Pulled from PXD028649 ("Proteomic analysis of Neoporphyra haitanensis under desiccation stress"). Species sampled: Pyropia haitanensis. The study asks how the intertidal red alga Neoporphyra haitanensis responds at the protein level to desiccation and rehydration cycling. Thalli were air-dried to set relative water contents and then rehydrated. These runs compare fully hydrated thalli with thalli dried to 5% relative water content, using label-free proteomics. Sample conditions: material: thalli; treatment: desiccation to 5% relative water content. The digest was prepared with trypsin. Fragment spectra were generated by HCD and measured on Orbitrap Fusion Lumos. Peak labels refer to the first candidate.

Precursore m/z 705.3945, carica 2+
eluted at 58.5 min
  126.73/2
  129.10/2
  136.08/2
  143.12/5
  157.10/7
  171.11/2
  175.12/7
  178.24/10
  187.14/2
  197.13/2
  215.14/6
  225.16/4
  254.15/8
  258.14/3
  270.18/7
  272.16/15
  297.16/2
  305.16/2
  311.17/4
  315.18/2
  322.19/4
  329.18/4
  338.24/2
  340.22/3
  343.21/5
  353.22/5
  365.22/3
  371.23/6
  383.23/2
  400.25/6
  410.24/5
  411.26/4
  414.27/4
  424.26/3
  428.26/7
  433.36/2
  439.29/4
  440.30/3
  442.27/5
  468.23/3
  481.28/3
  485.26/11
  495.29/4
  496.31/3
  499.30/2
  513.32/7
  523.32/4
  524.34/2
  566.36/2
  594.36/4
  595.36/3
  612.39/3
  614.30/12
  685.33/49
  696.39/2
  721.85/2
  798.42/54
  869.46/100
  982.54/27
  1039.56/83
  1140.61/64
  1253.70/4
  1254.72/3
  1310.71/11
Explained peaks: {"y1": 175.12, "y2": 322.19, "y4": 614.30, "y5": 685.33, "y6": 798.42, "y7": 869.46, "y8": 982.54, "y9": 1039.56, "y10": 1140.61, "y11": 1253.70, "y12": 1310.71, "b2": 157.10, "b3": 270.18, "b4": 371.23, "y2-NH3": 305.16, "y3-NH3": 468.23, "b4-H2O": 353.22, "b5-H2O": 410.24, "b7-H2O": 594.36, "a2": 129.10, "p-H2O 2+": 696.39, "GL internal": 171.11, "LT-CO internal": 187.14, "LT-H2O internal": 197.13, "LT internal": 215.14, "GLT-H2O internal": 254.15, "GLT internal": 272.16, "GLTG internal": 329.18, "immonium Y": 136.08}
Interpretation: VGLTGLAIAEYFR
Confidence: very high
Modified residues: none
Chemical formula: C66H104N16O18
Theoretical neutral mass: 1408.7715 Da
Matched intensity: 79%
Neutral mass: 1408.774 Da